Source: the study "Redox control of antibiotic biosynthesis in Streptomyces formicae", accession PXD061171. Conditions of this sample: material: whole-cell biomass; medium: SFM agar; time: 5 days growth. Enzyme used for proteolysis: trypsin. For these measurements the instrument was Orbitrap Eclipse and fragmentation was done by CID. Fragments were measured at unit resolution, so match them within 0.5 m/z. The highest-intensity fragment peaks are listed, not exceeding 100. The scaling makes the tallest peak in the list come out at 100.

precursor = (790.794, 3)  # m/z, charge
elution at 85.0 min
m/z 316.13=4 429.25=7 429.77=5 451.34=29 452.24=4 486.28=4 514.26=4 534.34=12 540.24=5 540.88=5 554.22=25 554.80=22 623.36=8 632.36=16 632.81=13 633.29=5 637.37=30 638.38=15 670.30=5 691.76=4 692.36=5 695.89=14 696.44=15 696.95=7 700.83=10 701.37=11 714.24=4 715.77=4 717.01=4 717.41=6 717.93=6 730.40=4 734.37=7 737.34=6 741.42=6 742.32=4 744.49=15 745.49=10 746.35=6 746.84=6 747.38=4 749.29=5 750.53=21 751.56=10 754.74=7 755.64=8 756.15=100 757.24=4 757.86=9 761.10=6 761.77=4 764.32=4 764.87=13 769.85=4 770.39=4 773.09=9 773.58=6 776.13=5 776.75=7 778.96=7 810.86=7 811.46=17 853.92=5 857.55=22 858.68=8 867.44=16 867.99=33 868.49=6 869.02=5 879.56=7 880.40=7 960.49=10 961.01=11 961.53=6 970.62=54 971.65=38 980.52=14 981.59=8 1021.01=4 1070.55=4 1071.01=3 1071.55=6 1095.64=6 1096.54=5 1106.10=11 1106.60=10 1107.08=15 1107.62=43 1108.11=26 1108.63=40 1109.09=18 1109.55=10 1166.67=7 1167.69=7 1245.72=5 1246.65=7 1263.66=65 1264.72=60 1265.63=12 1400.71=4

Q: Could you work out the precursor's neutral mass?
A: Using (m/z − 1.00728) × 3, the mass is 2369.360 Da.

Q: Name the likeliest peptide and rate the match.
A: [TMTpro]-TGAPILLHPADTELWK[TMTpro], probability 99%

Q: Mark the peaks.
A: 451.34 = y1, 452.24 = y1 M+1, 534.34 = b3, 554.22 = b8²⁺, 632.36 = y8²⁺, 637.37 = y2, 695.89 = b11²⁺, 701.37 = y9²⁺, 744.49 = b5, 750.53 = y3, 751.56 = y3 M+1, 757.86 = y10²⁺, 857.55 = b6, 858.68 = b6 M+1, 867.44 = b14²⁺, 879.56 = y4, 961.01 = b15²⁺, 970.62 = b7, 971.65 = b7 M+1, 980.52 = y5, 981.59 = y5 M+1, 1095.64 = y6, 1096.54 = y6 M+1, 1107.62 = b8, 1166.67 = y7, 1167.69 = y7 M+1, 1245.72 = y8-H2O, 1263.66 = y8, 1264.72 = y8 M+1, 1400.71 = y9